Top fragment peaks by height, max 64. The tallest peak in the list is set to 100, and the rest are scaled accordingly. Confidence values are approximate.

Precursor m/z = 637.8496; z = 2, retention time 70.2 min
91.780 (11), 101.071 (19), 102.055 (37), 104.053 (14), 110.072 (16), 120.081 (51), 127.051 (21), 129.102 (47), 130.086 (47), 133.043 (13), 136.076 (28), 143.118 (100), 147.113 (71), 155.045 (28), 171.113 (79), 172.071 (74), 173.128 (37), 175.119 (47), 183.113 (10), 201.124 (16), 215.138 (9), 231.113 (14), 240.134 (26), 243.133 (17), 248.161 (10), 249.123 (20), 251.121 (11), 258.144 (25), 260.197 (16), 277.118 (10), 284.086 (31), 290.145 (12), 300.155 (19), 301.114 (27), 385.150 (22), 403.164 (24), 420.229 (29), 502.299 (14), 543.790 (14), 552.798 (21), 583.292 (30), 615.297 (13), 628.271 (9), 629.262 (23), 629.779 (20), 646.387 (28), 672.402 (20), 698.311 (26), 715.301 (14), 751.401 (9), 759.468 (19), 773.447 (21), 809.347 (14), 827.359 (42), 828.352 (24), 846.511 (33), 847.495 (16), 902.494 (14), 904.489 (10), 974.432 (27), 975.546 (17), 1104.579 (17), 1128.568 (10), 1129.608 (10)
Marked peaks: [(147.113, "y1"), (646.387, "y5"), (759.468, "y6"), (846.511, "y7"), (975.546, "y8"), (1104.579, "y9"), (552.798, "y9(2+)"), (171.113, "b2"), (300.155, "b3"), (129.102, "y1-H2O"), (130.086, "y1-NH3"), (258.144, "y2-H2O"), (543.790, "y9-H2O(2+)"), (143.118, "a2"), (102.055, "immonium E")]
Top hit: GLEESITRLEK [0.99]
Modifications: none; Formula: C54H95N15O20; Monoisotopic mass: 1273.6878 Da; Explained intensity: 36%; Backbone bonds with an ion: 6 of 10; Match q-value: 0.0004; Measured neutral mass: 1273.685 Da

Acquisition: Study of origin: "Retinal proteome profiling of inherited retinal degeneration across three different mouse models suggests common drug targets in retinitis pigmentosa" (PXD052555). The specimen is from Mus musculus. Sample details: material: retina; genotype: wild type; health: healthy; time: postnatal day 38; setting: dark rearing to postnatal day 28, then cyclic light rearing for 9 days; sex: female. The enzyme used for digestion was trypsin. Measured on Q Exactive (HCD).